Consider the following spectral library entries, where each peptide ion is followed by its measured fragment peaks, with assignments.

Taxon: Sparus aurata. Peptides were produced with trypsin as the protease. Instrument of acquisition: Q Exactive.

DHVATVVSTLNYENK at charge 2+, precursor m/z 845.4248
120.08 10
129.10 11 y1-18
130.09 3 y1-17
136.08 11 imm(Y)
141.10 2
144.33 4
147.11 7 y1
157.10 2
157.13 4
166.06 2
169.10 6
175.12 6
183.11 2 int. TV-18
185.16 8
196.45 4
201.12 3 int. TV
209.14 5 int. HV-28
212.10 2
213.16 24
225.10 9 a2
226.12 2
227.10 3
235.08 6 b2-18
236.07 11
237.13 4 int. HV
240.13 5
242.11 4
253.09 100 b2
258.11 4
261.15 9 y2
262.08 5
282.89 5
283.14 11
284.20 30
311.14 3
327.16 3
327.20 3
333.19 4
334.15 6 b3-18
336.17 5
352.16 43 b3
352.18 3
353.22 3
355.16 2
369.29 3
371.23 3 int. VATV
372.19 2 y3-18
389.15 2
390.20 2 y3
423.20 15 b4
442.01 4
442.04 2
474.24 2
482.23 2
490.27 2
506.23 10 b5-18
524.24 8 b5
538.21 2
545.28 3
553.26 8 y4
595.32 3 a6
605.30 14 b6-18
623.31 4 b6
637.31 2
646.31 7
646.82 7
667.30 9 y5
704.37 2 b7-18
722.38 8 b7
742.34 3
780.38 5 y6
781.41 4
785.78 4
788.36 5
799.41 3
813.41 3
828.41 2
836.92 4
866.39 3
881.43 4 y7
892.45 2 b9-18
952.44 2
968.46 19 y8
968.55 2
970.45 3
974.47 9
1048.48 4
1052.50 4
1067.53 17 y9
1103.51 9
1113.51 3
1123.53 3
1166.60 12 y10
1216.58 4
1267.65 12 y11
1291.62 28
1292.62 28
1320.67 3 y12-18
1338.69 20 y12
1437.75 7 y13
ID confidence: 0.99